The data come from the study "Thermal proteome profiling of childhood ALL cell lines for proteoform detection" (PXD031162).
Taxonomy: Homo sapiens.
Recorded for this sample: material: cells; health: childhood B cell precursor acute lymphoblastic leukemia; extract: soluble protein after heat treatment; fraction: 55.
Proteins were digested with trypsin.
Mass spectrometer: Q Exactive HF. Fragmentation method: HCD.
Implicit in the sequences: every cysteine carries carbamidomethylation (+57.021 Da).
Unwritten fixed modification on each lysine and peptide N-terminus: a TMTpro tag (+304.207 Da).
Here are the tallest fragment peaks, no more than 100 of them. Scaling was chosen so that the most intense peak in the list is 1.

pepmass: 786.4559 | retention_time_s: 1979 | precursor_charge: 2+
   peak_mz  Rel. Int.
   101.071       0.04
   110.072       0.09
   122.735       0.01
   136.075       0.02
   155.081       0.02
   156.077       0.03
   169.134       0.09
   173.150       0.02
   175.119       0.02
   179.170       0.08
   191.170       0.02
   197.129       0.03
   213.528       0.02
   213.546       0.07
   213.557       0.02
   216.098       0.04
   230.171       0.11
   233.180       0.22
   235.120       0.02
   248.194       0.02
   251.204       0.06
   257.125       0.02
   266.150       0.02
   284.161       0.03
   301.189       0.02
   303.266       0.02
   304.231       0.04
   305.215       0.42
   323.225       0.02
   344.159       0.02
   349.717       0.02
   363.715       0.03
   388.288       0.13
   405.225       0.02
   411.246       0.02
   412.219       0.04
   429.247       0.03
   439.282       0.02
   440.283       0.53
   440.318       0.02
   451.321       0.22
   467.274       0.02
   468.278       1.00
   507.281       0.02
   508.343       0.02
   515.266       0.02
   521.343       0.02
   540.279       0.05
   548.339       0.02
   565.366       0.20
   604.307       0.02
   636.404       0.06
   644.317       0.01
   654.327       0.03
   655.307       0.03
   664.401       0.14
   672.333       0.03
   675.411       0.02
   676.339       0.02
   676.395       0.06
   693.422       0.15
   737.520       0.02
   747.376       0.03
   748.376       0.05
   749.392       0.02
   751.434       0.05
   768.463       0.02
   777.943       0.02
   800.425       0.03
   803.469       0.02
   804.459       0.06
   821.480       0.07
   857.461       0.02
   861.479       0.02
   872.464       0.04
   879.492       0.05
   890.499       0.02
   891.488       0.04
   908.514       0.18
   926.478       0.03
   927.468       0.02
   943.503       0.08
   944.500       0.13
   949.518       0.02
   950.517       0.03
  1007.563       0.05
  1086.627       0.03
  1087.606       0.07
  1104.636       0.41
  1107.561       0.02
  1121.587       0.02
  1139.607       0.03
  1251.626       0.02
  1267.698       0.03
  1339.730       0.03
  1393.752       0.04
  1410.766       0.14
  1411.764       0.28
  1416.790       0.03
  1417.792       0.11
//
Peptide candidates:
1) YPVSQQNK: near certain, 99%
Elemental formula: C58[13C]14H116N14[15N]4O20; Error: +0.5 ppm; Cleavages seen: 6 of 7; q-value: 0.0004; Source protein: Tyrosine-protein kinase BTK (BTK, Q06187); Observed mass: 1570.897 Da
Ion assignments: 451.32 = y1, 565.37 = y2, 693.42 = y3, 821.48 = y4, 411.25 = y4^2, 908.51 = y5, 1104.64 = y7, 468.28 = b1, 664.40 = b3, 751.43 = b4, 879.49 = b5, 1121.59 = b7, 548.34 = y2-NH3, 675.41 = y3-H2O, 676.40 = y3-NH3, 803.47 = y4-H2O, 804.46 = y4-NH3, 890.50 = y5-H2O, 891.49 = y5-NH3, 1086.63 = y7-H2O, 1087.61 = y7-NH3, 861.48 = b5-H2O, 440.28 = a1, 636.40 = a3, 777.94 = parent-NH3^2, 169.13 = PV-CO internal, 197.13 = PV internal, 216.10 = SQ internal, 257.13 = QQ internal, 266.15 = PVS-H2O internal, 284.16 = PVS internal, 344.16 = SQQ internal, 412.22 = PVSQ internal, 540.28 = PVSQQ internal, 101.07 = imm. Q, 136.08 = imm. Y, 305.22 = tag ion